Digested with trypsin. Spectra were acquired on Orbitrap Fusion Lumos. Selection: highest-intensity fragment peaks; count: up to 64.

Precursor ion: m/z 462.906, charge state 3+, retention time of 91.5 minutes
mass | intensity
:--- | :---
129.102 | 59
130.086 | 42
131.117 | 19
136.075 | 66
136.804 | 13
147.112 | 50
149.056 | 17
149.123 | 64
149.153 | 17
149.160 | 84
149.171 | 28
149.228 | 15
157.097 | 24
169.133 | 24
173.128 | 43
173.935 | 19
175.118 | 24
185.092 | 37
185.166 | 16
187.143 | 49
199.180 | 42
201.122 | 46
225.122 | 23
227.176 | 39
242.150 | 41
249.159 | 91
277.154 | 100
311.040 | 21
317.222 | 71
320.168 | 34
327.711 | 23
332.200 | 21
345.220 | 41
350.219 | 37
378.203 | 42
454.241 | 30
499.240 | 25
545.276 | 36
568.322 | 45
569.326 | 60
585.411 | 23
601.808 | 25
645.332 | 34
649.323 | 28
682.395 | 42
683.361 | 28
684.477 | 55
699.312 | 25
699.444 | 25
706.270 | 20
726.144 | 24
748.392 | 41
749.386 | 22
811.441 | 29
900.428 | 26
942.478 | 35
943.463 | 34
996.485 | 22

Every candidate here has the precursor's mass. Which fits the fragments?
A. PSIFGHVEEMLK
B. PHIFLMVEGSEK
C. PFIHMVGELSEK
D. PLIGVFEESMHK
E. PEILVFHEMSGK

Answer: A

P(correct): 99%
Assigned peaks: 129.102: y1-H2O | 130.086: y1-NH3 | 147.112: y1 | 157.097: a2 | 185.092: b2 | 320.168: b6++ | 545.276: y9++ | 601.808: y10++ | 645.332: y11++ | 649.323: y5 | 748.392: y6 | 942.478: y8 | 996.485: b9